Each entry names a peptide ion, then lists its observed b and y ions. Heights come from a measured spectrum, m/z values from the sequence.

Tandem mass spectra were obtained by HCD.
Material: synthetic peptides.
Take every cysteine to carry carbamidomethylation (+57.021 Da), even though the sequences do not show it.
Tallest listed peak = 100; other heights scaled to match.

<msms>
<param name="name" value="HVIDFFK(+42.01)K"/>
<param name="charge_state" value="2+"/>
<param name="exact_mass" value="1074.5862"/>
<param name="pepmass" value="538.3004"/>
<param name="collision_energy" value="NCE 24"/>
<MZ>147.11 237.13 317.22 350.22 464.29 465.25 611.36 612.31 726.38 759.38 839.47 929.49 938.53</MZ>
<i>10 66 10 7 4 12 13 4 12 6 100 13 25</i>
<assignment>"y1" "b2" "y2" "b3" "y3" "b4" "y4" "b5" "y5" "b6" "y6" "b7" "y7"</assignment>
</msms>

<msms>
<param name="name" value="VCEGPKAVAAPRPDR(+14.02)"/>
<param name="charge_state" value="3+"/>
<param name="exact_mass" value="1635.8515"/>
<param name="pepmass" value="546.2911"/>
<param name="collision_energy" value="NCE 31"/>
<MZ>189.13 260.11 389.15 401.21 448.26 483.78 547.83 596.35 624.86 689.38 724.87 769.40</MZ>
<i>21 21 3 3 8 11 3 37 83 100 7 27</i>
<assignment>"y1" "b2" "b3" "y3" "y8++" "y9++" "y10++" "y11++" "y12++" "y13++" "b14++" "y14++"</assignment>
</msms>

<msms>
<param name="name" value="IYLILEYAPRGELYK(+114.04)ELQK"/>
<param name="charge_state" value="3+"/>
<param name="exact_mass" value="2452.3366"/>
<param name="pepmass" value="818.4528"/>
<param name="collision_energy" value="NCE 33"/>
<MZ>147.11 275.17 277.15 388.26 390.24 503.32 517.30 737.90 759.44 773.42 854.95 919.48 922.50 976.02 1032.56 1033.55 1035.58 1089.10 1090.09 1170.63 1418.77</MZ>
<i>11 12 100 12 53 8 9 14 5 10 45 70 6 99 64 13 5 62 12 15 5</i>
<assignment>"y1" "y2" "b2" "y3" "b3" "b4" "y4" "y11++" "y5" "y12++" "y13++" "y14++" "y6" "y15++" "y16++" "b16++" "y7" "y17++" "b17++" "y18++" "b12"</assignment>
</msms>

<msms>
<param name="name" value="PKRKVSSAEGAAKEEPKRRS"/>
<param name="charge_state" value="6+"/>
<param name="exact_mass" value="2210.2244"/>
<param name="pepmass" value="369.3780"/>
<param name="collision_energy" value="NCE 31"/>
<MZ>215.14 226.15 261.83 262.15 273.68 285.51 305.21 322.20 343.86 348.73 367.54 382.26 386.72 391.22 392.25 410.23 427.76 451.25 453.24 492.29 510.35 515.29 520.80 550.81 586.33 609.42 614.84 643.40 696.45</MZ>
<i>6 6 3 3 5 3 3 69 11 9 42 6 34 25 30 86 72 100 4 3 2 73 5 71 7 2 8 3 2</i>
<assignment>"y5+++" "b2" "b7+++" "y2" "y4++" "b8+++" "b5++" "y5++" "y8+++" "b6++" "y9+++" "b3" "y6++" "y10+++" "b7++" "y11+++" "b8++" "y7++" "y12+++" "b9++" "b4" "y8++" "b10++" "y9++" "y10++" "b5" "y11++" "y5" "b6"</assignment>
</msms>

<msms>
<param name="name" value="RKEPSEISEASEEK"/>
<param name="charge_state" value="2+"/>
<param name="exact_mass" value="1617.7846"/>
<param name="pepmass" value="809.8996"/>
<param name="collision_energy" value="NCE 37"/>
<MZ>147.11 276.16 285.20 405.20 414.25 492.23 563.27 564.29 727.37 779.34 840.46 1056.53 1127.57 1205.55 1343.64 1472.69</MZ>
<i>95 59 25 29 55 53 34 30 92 37 42 100 34 32 57 33</i>
<assignment>"y1" "y2" "b2" "y3" "b3" "y4" "y5" "b10++" "b6" "y7" "b7" "b9" "b10" "y11" "b12" "b13"</assignment>
</msms>

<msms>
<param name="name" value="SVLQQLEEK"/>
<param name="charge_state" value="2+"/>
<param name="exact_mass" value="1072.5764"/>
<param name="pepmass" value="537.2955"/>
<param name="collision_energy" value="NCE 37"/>
<MZ>147.11 187.11 276.16 300.19 387.70 405.20 428.25 444.25 518.28 556.31 646.34 774.40 887.48</MZ>
<i>34 100 39 9 2 28 2 2 47 1 43 34 66</i>
<assignment>"y1" "b2" "y2" "b3" "y6++" "y3" "b4" "y7++" "y4" "b5" "y5" "y6" "y7"</assignment>
</msms>

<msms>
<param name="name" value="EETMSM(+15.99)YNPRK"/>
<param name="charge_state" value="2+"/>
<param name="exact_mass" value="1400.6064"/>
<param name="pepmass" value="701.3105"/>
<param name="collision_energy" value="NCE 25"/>
<MZ>147.11 259.09 360.14 400.27 456.22 491.18 514.31 521.74 572.27 636.79 677.37 824.41 911.44 1042.48 1143.53 1255.51</MZ>
<i>10 26 35 61 10 6 29 29 100 29 32 23 81 26 29 6</i>
<assignment>"y1" "b2" "b3" "y3" "y7++" "b4" "y4" "y8++" "y9++" "y10++" "y5" "y6" "y7" "y8" "y9" "b10"</assignment>
</msms>

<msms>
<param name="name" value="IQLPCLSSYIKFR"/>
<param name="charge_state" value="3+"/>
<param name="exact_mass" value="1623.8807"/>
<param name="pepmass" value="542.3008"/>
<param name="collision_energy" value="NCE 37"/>
<MZ>175.12 242.15 322.19 355.23 363.72 450.28 450.75 507.29 563.37 587.31 612.32 635.83 692.38 726.43 813.46 900.49 1013.58 1173.61 1175.61 1270.66</MZ>
<i>13 100 13 8 1 22 5 6 20 28 1 77 9 19 32 99 73 51 8 17</i>
<assignment>"y1" "b2" "y2" "b3" "y5++" "y3" "y7++" "y8++" "y4" "y9++" "b5" "y10++" "y11++" "y5" "y6" "y7" "y8" "y9" "b10" "y10"</assignment>
</msms>

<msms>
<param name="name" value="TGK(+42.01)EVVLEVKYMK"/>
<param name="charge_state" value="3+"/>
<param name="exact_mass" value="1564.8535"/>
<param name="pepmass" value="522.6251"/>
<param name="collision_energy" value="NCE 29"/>
<MZ>147.11 159.08 278.15 285.16 328.68 329.18 334.69 399.21 441.22 455.76 458.22 505.29 554.83 557.29 569.31 619.35 656.36 668.38 704.40 732.91 769.45 797.42 898.49 910.51 997.56 1009.58 1108.64 1237.69</MZ>
<i>49 31 12 3 5 55 30 22 31 37 31 37 41 52 35 100 45 48 99 95 5 75 4 88 4 42 19 14</i>
<assignment>"y1" "b2" "y2" "y4++" "b6++" "b3" "y5++" "y6++" "y3" "y7++" "b4" "y8++" "y9++" "b5" "y4" "y10++" "b6" "y5" "y11++" "y12++" "b7" "y6" "b8" "y7" "b9" "y8" "y9" "y10"</assignment>
</msms>

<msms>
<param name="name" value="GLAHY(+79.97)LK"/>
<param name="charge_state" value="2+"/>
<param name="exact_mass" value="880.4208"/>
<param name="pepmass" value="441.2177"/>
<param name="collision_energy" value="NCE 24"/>
<MZ>147.11 171.11 242.15 260.20 320.65 356.16 379.21 412.71 503.23 622.24 640.29 711.32 735.32</MZ>
<i>10 34 7 4 34 100 7 14 28 9 46 71 20</i>
<assignment>"y1" "b2" "b3" "y2" "y4++" "y5++" "b4" "y6++" "y3" "b5" "y4" "y5" "b6"</assignment>
</msms>